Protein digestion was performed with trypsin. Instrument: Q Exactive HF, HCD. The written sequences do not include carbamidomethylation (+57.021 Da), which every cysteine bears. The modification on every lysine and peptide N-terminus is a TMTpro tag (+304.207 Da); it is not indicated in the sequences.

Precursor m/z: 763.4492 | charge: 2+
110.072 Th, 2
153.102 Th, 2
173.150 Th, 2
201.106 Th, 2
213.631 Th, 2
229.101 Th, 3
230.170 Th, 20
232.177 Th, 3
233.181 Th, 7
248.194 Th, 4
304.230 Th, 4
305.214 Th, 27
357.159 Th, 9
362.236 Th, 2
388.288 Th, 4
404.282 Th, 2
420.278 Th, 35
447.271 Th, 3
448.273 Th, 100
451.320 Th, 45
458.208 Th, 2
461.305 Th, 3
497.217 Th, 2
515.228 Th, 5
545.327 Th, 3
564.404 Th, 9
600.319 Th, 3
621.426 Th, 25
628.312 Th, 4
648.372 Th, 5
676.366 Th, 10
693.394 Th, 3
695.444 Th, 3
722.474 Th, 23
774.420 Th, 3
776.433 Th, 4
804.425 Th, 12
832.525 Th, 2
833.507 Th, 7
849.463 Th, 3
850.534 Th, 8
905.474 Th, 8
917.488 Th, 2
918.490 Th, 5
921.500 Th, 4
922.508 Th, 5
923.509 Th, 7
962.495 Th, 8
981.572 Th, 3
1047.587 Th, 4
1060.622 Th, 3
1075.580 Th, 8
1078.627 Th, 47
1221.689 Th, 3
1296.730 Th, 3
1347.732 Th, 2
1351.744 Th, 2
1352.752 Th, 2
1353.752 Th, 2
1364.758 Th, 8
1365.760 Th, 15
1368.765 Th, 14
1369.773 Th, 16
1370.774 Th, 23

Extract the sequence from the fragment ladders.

The precursor at m/z 763.4492, charge 2+, has a neutral mass of 1524.884 Da.

From a start of water plus a proton (19.018), the y ions read from the C-terminal end:
y1 451.320: +432.302 = K(+304.21)
y2 564.404: +113.084 = L/I
y3 621.426: +57.022 = G
y4 722.474: +101.048 = T
y5 850.534: +128.060 = Q
y6 981.572: +131.038 = M
y7 1078.627: +97.055 = P
Last y -> MH+ (whole peptide): 447.26 = E(+14.02) with the terminal +304.21

b series | from N-terminus | start H+ (1.007):
b1 448.273: +447.266 = E(+14.02) with the terminal +304.21
b2 545.327: +97.054 = P
b3 676.366: +131.039 = M
b4 804.425: +128.059 = Q
b5 905.474: +101.049 = T
b6 962.495: +57.021 = G
b7 1075.580: +113.085 = L/I
Remainder from the last b ion to MH+ minus water: 432.30 = K(+304.21)

This spectrum was matched to E(+14.02)PMQTGIK, which has a computed mass of 1524.883 Da. The masses do not tell L from I, so that choice is not read from the ladders.

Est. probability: 90%
Ion assignments: 451.320 (y1), 564.404 (y2), 621.426 (y3), 722.474 (y4), 850.534 (y5), 981.572 (y6), 1078.627 (y7), 448.273 (b1), 545.327 (b2), 676.366 (b3), 804.425 (b4), 905.474 (b5), 962.495 (b6), 1075.580 (b7), 832.525 (y5-H2O), 833.507 (y5-NH3), 1060.622 (y7-H2O), 420.278 (a1), 648.372 (a3), 776.433 (a4), 1047.587 (a7), 201.106 (int(PM-CO)), 229.101 (int(PM)), 357.159 (int(PMQ)), 458.208 (int(PMQT)), 515.228 (int(PMQTG)), 628.312 (int(PMQTGI)), 305.214 (cleaved tag)